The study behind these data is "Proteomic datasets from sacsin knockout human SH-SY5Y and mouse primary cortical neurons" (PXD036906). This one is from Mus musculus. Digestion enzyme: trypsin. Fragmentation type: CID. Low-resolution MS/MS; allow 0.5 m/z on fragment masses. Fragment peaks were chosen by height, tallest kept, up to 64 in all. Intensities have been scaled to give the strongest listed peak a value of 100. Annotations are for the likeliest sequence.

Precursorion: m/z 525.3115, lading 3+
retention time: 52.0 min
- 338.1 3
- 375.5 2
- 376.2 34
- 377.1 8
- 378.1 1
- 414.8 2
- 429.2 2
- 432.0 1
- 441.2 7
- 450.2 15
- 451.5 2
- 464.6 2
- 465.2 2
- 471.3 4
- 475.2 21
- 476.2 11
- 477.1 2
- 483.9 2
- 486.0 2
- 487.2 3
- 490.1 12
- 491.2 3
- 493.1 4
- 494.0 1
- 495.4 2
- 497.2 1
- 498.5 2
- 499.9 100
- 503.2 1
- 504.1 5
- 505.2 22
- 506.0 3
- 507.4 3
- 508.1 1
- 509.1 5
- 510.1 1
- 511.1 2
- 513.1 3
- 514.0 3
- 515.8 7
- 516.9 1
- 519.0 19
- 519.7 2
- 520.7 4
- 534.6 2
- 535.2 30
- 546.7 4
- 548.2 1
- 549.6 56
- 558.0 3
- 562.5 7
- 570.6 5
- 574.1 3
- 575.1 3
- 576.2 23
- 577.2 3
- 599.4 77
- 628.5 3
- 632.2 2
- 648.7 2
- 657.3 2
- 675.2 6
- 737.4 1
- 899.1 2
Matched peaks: y1 at 376.2; y2 at 505.2; y3 at 576.2; b7^2+ at 450.2; b8^2+ at 499.9; b9^2+ at 535.2; b10^2+ at 599.4; a3 at 471.3; y1 iso1 at 377.1; y2 iso1 at 506.0; y3 iso1 at 577.2
Hits:
  [TMT6plex]-APTAESLVAEK[TMT6plex] (very high)
Mods: a TMT 6/10/11-plex tag on the N-terminus and a TMT 6/10/11-plex tag on K11 | Molecular formula: C64[13C]8H122N14[15N]2O22 | Calculated monoisotopic mass: 1572.9129 Da | Error: -0.1 ppm | Stretches of unproven order: A1-L7